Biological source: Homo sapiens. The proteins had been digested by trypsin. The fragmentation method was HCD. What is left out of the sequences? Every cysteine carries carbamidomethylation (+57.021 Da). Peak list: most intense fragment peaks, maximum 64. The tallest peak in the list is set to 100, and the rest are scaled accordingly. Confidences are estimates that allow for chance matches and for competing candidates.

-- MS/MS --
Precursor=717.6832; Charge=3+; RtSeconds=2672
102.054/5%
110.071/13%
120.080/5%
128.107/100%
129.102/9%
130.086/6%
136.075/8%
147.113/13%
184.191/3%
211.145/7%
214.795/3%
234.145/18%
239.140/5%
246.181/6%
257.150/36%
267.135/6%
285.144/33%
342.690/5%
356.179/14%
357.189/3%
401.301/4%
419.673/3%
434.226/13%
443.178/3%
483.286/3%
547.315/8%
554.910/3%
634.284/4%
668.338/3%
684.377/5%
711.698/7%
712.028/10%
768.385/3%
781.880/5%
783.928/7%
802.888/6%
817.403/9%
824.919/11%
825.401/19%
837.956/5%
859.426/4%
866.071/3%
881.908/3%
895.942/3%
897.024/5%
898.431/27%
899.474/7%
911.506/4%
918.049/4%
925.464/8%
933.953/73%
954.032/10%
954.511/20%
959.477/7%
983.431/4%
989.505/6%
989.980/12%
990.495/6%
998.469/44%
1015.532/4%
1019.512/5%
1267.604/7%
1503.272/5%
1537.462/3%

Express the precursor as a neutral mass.
Neutral mass = 3 × (m/z − 1.00728) = 2150.028 Da.

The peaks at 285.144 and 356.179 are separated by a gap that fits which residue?
With a residue mass of 71.037, alanine (A) matches the gap of 71.035.

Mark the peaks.
147.113 = y1, 234.145 = y2, 434.226 = y4, 547.315 = y5, 684.377 = y6, 342.690 = y6 2+, 898.431 = y15 2+, 933.953 = y16 2+, 998.469 = y17 2+, 285.144 = b2, 356.179 = b3, 634.284 = b10 2+, 859.426 = b14 2+, 129.102 = y1-H2O, 130.086 = y1-NH3, 989.980 = y17-NH3 2+, 267.135 = b2-H2O, 128.107 = a1, 257.150 = a2, 102.054 = imm E, 110.071 = imm H, 120.080 = imm F, 136.075 = imm Y

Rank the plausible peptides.
[+42.0106]-LEAFNSRYEDLSHLAESK
Certainty: 0.99